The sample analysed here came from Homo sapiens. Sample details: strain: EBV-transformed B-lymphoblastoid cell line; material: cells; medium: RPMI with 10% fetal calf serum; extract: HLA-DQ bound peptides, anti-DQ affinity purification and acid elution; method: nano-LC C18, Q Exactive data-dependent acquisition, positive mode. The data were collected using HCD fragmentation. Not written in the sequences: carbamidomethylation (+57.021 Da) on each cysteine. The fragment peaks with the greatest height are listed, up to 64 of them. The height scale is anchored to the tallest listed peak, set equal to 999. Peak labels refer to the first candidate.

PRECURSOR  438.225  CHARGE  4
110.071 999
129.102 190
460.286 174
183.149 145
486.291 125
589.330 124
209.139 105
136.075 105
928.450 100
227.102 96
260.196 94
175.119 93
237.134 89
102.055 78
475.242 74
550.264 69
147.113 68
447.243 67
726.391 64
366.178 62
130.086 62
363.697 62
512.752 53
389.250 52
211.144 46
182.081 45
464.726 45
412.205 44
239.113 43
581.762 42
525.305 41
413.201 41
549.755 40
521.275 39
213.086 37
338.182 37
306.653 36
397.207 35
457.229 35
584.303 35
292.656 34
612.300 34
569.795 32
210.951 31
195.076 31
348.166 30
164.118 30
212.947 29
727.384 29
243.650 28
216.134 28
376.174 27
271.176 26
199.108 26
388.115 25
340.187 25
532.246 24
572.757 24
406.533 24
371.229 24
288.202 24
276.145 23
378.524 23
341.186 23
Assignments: 175.119 is y1+; 288.202 is y2+; 389.250 is y3+; 460.286 is y4+; 589.330 is y5+; 726.391 is y6+; 363.697 is y6++; 928.450 is y8+; 464.726 is y8++; 569.795 is y10++; 237.134 is b2+; 338.182 is b3+; 475.242 is b4+; 612.300 is b5+; 306.653 is b5++; 512.752 is b9++; 271.176 is y2-NH3+; 412.205 is y7-H2O++; 457.229 is b4-H2O+; 209.139 is a2+; 447.243 is a4+; 584.303 is a5+; 183.149 is internal-PI-CO; 211.144 is internal-PI; 239.113 is internal-TH; 376.174 is internal-THH; 413.201 is internal-PISD; 550.264 is internal-PISDH; 102.055 is immonium E; 110.071 is immonium H
Call: HVTHHPISDHEATLR (50%); alternatively HVTHHPLSDHEATLR (50%)
These differ only by I and L, which have the same mass.
Neutral mass: 1748.871 Da